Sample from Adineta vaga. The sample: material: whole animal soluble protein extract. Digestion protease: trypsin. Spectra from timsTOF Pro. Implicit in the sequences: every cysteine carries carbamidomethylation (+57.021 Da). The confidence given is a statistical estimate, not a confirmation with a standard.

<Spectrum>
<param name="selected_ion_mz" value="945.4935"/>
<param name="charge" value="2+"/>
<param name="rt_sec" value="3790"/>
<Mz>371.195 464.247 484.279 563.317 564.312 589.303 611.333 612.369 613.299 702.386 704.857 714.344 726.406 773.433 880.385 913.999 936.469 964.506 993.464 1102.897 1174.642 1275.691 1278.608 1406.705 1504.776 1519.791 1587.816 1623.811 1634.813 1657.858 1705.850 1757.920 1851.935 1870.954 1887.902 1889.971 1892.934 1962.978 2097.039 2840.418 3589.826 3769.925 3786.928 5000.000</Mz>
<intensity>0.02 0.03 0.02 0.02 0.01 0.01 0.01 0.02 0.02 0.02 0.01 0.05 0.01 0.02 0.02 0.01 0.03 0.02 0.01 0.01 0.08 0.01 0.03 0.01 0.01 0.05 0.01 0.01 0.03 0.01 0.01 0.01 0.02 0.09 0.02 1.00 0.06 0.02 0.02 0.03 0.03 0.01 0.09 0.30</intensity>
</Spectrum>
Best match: AIADIKNDFEALSQAQR
Reliability: very likely
Elemental formula: C81H132N24O28 | Intensity explained: 55% | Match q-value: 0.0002 | Neutral mass: 1888.972 Da | Residues the ladder does not order: A1-I2, D8-E10, S13-A15, Q16-R17
Annotated peaks:
589.303: y(5)
702.386: y(6)
773.433: y(7)
1278.608: y(11)
1406.705: y(12)
1519.791: y(13)
1634.813: y(14)
1705.850: y(15)
371.195: b(4)
484.279: b(5)
612.369: b(6)
726.406: b(7)
1587.816: b(15)
936.469: prec-H2O++
1889.971: prec